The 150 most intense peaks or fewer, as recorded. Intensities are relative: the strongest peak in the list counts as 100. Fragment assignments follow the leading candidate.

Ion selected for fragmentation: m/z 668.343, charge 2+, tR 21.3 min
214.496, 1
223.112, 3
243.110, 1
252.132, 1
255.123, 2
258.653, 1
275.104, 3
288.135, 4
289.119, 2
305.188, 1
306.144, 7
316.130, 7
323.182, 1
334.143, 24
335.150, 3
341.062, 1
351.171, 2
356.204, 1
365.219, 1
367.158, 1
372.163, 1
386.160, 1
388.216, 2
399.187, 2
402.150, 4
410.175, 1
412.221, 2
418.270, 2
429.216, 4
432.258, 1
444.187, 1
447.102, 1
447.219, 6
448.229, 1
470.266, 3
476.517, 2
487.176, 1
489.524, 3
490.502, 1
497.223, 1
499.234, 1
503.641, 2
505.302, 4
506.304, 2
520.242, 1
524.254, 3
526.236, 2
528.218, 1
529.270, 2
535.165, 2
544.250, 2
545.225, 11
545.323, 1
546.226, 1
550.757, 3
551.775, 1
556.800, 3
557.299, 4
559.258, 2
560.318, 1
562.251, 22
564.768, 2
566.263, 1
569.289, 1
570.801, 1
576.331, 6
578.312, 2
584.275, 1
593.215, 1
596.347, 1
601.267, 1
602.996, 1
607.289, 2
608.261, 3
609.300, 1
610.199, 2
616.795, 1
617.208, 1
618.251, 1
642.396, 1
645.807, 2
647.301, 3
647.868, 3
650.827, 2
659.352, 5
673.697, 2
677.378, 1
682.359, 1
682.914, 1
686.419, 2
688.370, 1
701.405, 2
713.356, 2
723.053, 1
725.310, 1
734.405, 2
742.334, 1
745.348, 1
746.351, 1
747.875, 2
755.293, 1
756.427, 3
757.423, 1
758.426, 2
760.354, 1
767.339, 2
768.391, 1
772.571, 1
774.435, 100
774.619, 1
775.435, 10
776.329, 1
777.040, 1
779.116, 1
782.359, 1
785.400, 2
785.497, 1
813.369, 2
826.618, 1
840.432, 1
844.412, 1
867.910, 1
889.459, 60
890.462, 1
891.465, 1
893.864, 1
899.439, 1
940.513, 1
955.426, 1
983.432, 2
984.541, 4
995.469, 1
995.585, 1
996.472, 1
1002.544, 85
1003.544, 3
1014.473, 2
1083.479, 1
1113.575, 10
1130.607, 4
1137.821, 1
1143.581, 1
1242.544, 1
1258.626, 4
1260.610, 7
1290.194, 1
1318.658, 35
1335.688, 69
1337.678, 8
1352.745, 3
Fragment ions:
mz,ion
305.188,y3
306.144,a2
316.130,b2-H2O
334.143,b2
335.150,b2 iso1
418.270,y4
429.216,b3-H2O
447.219,b3
505.302,y5
506.304,y5 iso1
544.250,b4-H2O
545.225,b4-NH3
546.226,b4-NH3 iso1
556.800,y11-H2O²⁺
557.299,y11-NH3²⁺
562.251,b4
576.331,y6
677.378,y7
742.334,b6-H2O
756.427,y8-H2O
760.354,b6
774.435,y8
775.435,y8 iso1
813.369,b7-H2O
889.459,y9
890.462,y9 iso1
891.465,y9 iso2
984.541,y10-H2O
1002.544,y10
1003.544,y10 iso1
1014.473,b9-NH3
1113.575,y11-NH3
1130.607,y11
1335.688,precursor
Proposed peptide: [+42.0106]-YQLDPTASISAK, 0.65 or something unlisted, 0.35
Neutral mass: 1334.671 Da

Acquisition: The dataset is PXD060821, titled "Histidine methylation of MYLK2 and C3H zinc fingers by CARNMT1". Species in the dataset: Caenorhabditis elegans and Homo sapiens. Digestion protease: trypsin. These spectra were measured on timsTOF Pro.